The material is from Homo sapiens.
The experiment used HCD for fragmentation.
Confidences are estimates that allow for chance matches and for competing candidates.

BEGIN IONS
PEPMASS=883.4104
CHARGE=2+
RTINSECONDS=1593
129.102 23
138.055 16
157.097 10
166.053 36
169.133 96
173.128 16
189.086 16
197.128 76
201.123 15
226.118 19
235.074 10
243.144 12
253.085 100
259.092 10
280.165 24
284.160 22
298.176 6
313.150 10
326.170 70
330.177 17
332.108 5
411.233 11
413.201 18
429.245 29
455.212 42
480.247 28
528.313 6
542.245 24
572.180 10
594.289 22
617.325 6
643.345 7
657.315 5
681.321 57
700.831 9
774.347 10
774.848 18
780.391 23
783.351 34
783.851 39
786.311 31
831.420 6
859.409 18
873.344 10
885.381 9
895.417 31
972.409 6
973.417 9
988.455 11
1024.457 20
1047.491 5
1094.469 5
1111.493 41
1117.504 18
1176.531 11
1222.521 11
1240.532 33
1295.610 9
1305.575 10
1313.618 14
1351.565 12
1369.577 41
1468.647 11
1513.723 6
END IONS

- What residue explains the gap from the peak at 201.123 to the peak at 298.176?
  Observed difference: 97.053. Matching residue: proline (P). Residue mass: 97.053.

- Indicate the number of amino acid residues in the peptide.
  Residues: 16.

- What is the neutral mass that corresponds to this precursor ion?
  The value is 1764.806 Da, the product of (m/z − 1.00728) and 2.

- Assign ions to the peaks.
  166.053 y(1); 169.133 int PV-CO; 173.128 a(2); 189.086 y(2)-CH4SO; 197.128 int PV; 201.123 b(2); 235.074 y(2)-H2O; 243.144 int NK; 253.085 y(2); 259.092 int EE; 280.165 b(3)-H2O; 284.160 int SPV; 298.176 b(3); 326.170 int PVE; 330.177 int SNK; 332.108 int SED; 413.201 int SPVE; 429.245 int VSNK; 455.212 int PVEE; 480.247 y(4); 542.245 int PVEES; 594.289 y(5); 617.325 y(6)-CH4SO; 681.321 y(6); 774.347 y(14)-H2O²⁺; 774.848 y(14)-H2O²⁺ isotope; 780.391 y(7); 783.351 y(14)²⁺; 783.851 y(14)²⁺ isotope; 831.420 y(8)-CH4SO; 895.417 y(8); 1024.457 y(9); 1047.491 y(10)-CH4SO; 1094.469 y(10)-NH3; 1111.493 y(10); 1176.531 y(11)-CH4SO; 1222.521 y(11)-H2O; 1240.532 y(11); 1305.575 y(12)-CH4SO; 1351.565 y(12)-H2O; 1369.577 y(12); 1468.647 y(13); 1513.723 b(14)

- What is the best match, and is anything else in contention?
  ISPVEESEDVSNKVSM[Oxidation]
Confidence in the match: firm

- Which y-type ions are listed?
  y1, y2, y4, y5, y6, y7, y8, y9, y10, y11, y12, y13 and y14.

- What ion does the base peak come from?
  m/z 253.085, ion y(2), the last 2 residues (SM), charge 1+.